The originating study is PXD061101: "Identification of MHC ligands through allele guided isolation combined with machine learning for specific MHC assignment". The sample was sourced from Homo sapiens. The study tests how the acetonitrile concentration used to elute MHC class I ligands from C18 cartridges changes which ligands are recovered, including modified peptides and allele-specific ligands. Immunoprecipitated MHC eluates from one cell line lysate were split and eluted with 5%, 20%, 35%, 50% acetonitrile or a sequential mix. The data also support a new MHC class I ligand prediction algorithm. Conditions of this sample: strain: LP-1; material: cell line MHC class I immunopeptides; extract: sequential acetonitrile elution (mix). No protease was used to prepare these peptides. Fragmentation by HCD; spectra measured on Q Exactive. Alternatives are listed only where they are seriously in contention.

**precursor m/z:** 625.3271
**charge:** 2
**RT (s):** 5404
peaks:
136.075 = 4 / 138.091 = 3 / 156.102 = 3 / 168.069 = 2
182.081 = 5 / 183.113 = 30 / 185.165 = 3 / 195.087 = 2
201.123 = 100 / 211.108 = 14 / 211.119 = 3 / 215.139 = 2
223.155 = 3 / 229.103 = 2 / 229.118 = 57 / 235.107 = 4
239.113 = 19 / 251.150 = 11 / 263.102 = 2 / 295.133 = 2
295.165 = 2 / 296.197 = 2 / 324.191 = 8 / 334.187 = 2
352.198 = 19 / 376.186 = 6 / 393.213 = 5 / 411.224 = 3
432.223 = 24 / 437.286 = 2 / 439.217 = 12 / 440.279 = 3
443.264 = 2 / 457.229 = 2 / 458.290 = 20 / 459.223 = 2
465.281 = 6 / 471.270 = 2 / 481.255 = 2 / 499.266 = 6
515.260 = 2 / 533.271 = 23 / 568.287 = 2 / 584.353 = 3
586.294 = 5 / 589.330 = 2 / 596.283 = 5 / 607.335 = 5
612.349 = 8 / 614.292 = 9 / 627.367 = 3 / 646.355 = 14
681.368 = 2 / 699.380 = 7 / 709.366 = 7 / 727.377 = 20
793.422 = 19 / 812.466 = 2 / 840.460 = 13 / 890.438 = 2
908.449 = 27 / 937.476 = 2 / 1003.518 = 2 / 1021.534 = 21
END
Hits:
1. EVLDFITHLY (confidence 0.99)
Modifications: none | Molecular formula: C60H88N12O17 | Protein: Bifunctional coenzyme A synthase (COASY, Q13057)
Peak labels:
182.081: y1
295.165: y2
432.223: y3
533.271: y4
646.355: y5
793.422: y6
908.449: y7
1021.534: y8
229.118: b2
457.229: b4
515.260: y4-H2O
890.438: y7-H2O
1003.518: y8-H2O
211.108: b2-H2O
324.191: b3-H2O
439.217: b4-H2O
937.476: b8-H2O
201.123: a2
211.119: internal TH-CO
215.139: internal IT
223.155: internal HL-CO
235.107: internal DF-CO
239.113: internal TH
251.150: internal HL
263.102: internal DF
334.187: internal ITH-H2O
352.198: internal ITH
376.186: internal LDF
465.281: internal ITHL
499.266: internal FITH
136.075: immonium Y